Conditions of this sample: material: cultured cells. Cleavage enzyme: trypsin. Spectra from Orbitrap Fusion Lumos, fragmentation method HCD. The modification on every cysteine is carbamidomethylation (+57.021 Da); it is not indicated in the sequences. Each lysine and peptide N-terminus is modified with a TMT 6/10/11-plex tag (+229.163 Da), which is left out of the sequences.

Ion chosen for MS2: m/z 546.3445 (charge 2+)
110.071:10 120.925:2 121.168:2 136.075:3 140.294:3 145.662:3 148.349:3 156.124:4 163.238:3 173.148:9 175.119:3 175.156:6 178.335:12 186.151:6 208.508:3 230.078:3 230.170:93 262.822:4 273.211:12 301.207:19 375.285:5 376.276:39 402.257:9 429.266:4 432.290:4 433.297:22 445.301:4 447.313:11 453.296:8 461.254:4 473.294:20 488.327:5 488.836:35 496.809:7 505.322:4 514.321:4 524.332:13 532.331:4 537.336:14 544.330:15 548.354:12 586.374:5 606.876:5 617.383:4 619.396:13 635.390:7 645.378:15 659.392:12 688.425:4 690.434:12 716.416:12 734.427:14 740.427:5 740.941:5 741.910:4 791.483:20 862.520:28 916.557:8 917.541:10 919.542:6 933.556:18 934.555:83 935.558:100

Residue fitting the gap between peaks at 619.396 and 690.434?
Here the gap is 71.038, a match for alanine (A) with its residue mass of 71.037.

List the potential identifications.
ATAATAK
Confidence: confident
Competing matches: none in contention

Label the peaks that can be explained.
230.170 is whole tag, 273.211 is a1, 301.207 is b1, 376.276 is y1, 402.257 is b2, 445.301 is a3, 447.313 is y2, 473.294 is b3, 537.336 is precursor-H2O^2, 544.330 is b4, 617.383 is a5, 619.396 is y4, 645.378 is b5, 690.434 is y5, 716.416 is b6, 791.483 is y6

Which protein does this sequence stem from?
Nucleolar MIF4G domain-containing protein 1 (NOM1, Q5C9Z4), residues 153 to 159.

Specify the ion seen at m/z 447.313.
The ion observed at m/z 447.313 is y2. It represents the last 2 residues (AK), charge 1+.

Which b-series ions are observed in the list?
b1, b2, b3, b4, b5 and b6.

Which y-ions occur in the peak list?
y1, y2, y4, y5 and y6.